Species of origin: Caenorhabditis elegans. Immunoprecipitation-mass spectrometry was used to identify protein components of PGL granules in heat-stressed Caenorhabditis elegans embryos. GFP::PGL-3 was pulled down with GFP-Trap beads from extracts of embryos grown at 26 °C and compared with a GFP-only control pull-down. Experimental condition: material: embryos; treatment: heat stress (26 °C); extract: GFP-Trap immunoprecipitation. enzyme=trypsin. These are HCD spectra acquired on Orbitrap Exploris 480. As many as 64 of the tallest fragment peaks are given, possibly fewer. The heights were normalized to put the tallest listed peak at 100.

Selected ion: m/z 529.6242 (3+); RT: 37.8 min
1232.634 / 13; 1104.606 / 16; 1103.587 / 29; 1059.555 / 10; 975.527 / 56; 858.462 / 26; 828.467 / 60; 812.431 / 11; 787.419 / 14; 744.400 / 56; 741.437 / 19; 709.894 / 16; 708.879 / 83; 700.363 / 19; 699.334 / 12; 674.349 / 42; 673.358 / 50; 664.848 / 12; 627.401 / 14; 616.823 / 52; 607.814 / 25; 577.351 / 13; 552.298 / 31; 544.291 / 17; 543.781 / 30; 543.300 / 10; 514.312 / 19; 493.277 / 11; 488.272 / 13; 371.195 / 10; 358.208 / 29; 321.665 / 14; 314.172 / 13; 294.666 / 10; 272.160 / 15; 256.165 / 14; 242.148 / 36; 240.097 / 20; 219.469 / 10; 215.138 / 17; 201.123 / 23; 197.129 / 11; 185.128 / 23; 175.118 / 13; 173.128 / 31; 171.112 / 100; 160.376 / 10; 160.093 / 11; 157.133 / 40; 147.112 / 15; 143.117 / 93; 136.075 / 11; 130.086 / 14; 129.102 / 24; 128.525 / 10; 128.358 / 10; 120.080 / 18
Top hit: VAALEQFSNLRPNK, 0.99
Mods: none; Molecular formula: C70H115N21O21; Observed mass: 1585.851 Da; Order not shown by the fragments: P12-N13
Peak annotations:
1232.634 / 13 y10; 1104.606 / 16 none; 1103.587 / 29 y9; 1059.555 / 10 none; 975.527 / 56 y8; 858.462 / 26 none; 828.467 / 60 y7; 812.431 / 11 none; 787.419 / 14 none; 744.400 / 56 y13^2; 741.437 / 19 y6; 709.894 / 16 none; 708.879 / 83 y12^2; 700.363 / 19 y12-NH3^2; 699.334 / 12 none; 674.349 / 42 none; 673.358 / 50 y11^2; 664.848 / 12 y11-NH3^2; 627.401 / 14 y5; 616.823 / 52 y10^2; 607.814 / 25 y10-H2O^2; 577.351 / 13 none; 552.298 / 31 y9^2; 544.291 / 17 none; 543.781 / 30 y9-NH3^2; 543.300 / 10 y9-H2O^2; 514.312 / 19 y4; 493.277 / 11 none; 488.272 / 13 y8^2; 371.195 / 10 none; 358.208 / 29 y3; 321.665 / 14 none; 314.172 / 13 internal ALE; 294.666 / 10 none; 272.160 / 15 none; 256.165 / 14 internal AAL; 242.148 / 36 b3; 240.097 / 20 none; 219.469 / 10 none; 215.138 / 17 none; 201.123 / 23 none; 197.129 / 11 none; 185.128 / 23 internal AL; 175.118 / 13 none; 173.128 / 31 none; 171.112 / 100 b2; 160.376 / 10 none; 160.093 / 11 none; 157.133 / 40 internal AL-CO; 147.112 / 15 y1; 143.117 / 93 a2; 136.075 / 11 none; 130.086 / 14 y1-NH3; 129.102 / 24 y1-H2O; 128.525 / 10 none; 128.358 / 10 none; 120.080 / 18 imm. F